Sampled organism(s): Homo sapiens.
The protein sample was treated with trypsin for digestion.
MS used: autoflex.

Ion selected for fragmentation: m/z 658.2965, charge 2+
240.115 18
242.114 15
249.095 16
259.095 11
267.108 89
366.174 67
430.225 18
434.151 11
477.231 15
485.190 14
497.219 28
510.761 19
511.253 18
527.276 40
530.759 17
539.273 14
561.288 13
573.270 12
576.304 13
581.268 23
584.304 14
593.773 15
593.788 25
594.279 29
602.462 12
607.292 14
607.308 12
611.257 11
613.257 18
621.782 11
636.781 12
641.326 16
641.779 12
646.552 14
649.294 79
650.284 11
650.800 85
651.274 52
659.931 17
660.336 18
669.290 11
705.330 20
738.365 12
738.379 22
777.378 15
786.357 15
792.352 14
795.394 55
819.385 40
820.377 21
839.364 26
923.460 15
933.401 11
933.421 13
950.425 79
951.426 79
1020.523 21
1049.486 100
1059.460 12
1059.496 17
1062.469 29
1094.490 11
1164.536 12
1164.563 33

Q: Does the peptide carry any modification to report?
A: Negative.

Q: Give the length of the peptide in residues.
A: It has 11 residues.

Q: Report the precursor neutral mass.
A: In daltons, 1314.578, from (m/z − 1.00728) × 2.

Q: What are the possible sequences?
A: EHVMNEVDTNK
Posterior probability: 99%

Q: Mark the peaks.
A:
- b2-H2O, 249.10
- b2, 267.11
- b3, 366.17
- y4, 477.23
- b4, 497.22
- y5, 576.30
- y10(2+), 593.77
- b5, 611.26
- prec-H2O(2+), 649.29
- y6, 705.33
- y7, 819.39
- b7, 839.36
- y8-NH3, 933.40
- y8, 950.43
- y8 13C, 951.43
- y9, 1049.49

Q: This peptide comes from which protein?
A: Nucleobindin-2 (NUCB2, P80303), residues 299 to 309.

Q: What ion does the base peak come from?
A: The peak at m/z 1049.486 comes from y9, that is, the last 9 residues (VMNEVDTNK), charge 1+.

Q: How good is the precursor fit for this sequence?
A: -6.8 ppm, based on a calculated m/z of 658.3010.

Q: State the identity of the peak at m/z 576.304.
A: At m/z 576.304: y5, corresponding to the last 5 residues (VDTNK), charge 1+.